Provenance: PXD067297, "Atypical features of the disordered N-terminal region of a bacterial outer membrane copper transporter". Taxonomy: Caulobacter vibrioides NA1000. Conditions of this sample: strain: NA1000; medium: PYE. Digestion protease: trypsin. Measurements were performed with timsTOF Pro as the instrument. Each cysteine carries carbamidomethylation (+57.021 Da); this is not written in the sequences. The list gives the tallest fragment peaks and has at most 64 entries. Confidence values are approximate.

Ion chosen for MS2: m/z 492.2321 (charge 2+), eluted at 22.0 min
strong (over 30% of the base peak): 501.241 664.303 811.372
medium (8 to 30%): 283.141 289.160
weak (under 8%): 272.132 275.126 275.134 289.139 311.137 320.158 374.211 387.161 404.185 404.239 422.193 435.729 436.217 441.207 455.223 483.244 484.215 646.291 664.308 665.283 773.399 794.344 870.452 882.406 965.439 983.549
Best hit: TAFYPDGGR (99%)
Modifications: none; Monoisotopic mass: 982.4508 Da; Matched intensity: 87%; Cleavages seen: 6 of 8; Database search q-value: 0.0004; Protein's organism: Caulobacter vibrioides; Cleavage: one end was not made by the enzyme; Residues whose order the peaks leave open: G7-R9
Matched peaks:
272.132  y3-NH3
283.141  FY-CO internal
289.160  y3
311.137  FY internal
320.158  b3
387.161  y4-NH3
404.185  y4
484.215  y5-NH3
501.241  y5
646.291  y6-H2O
664.303  y6
794.344  y7-NH3
811.372  y7
882.406  y8